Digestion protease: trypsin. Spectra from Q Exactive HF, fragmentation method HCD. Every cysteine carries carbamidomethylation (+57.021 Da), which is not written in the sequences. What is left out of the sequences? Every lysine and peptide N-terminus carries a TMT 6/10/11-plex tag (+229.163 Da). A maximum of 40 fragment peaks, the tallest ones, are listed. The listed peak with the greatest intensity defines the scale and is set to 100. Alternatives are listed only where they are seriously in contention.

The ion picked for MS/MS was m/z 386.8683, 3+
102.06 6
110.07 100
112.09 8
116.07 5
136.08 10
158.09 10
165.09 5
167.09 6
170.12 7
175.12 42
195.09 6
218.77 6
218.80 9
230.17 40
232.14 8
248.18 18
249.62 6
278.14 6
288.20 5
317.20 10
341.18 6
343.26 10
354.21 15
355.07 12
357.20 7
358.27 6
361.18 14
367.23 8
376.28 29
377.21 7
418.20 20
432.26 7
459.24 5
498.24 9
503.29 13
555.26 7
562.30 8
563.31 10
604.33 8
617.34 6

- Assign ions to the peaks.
  imm(E) (102.06); imm(H) (110.07); imm(R-NH3) (112.09); y1-NH3 (158.09); int HG-CO (167.09); y1 (175.12); int HG (195.09); intact tag (230.17); y2 (232.14); y5++ (278.14); b1 (343.26); y3 (361.18); y4 (418.20); b2 (503.29); y5 (555.26); b3 (604.33)

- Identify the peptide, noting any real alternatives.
  - LCTHGEGR, confident, 99%

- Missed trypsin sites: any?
  No, none.

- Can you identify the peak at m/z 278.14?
  That's y5++ at m/z 278.14, in other words the last 5 residues (HGEGR), charge 2+.

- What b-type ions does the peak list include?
  b1, b2 and b3.